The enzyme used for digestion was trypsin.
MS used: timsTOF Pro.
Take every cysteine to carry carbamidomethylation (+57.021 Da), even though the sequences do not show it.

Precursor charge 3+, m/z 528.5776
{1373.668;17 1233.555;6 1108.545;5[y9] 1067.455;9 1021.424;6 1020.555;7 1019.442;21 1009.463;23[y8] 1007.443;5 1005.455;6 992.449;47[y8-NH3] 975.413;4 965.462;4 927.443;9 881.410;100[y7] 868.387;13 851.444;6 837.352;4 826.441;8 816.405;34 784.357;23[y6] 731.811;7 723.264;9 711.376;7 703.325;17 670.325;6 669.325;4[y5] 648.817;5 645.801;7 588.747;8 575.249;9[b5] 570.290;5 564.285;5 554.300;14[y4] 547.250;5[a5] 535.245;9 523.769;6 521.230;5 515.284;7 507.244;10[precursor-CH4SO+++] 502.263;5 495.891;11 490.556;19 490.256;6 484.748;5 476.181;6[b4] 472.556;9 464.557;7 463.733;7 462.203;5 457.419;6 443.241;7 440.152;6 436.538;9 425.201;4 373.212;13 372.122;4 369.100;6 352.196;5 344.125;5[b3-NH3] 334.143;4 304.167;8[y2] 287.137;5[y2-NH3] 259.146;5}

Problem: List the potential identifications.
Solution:
1. NVM[Oxidation]DVQPDDIHER: near certain

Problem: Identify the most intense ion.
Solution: m/z 881.410 is identified as y7, representing the last 7 residues (PDDIHER), charge 1+.

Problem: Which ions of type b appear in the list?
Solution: b4 and b5.

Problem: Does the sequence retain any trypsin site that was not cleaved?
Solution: None were missed.

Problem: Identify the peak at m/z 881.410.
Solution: m/z 881.410 = y7; the last 7 residues (PDDIHER), charge 1+.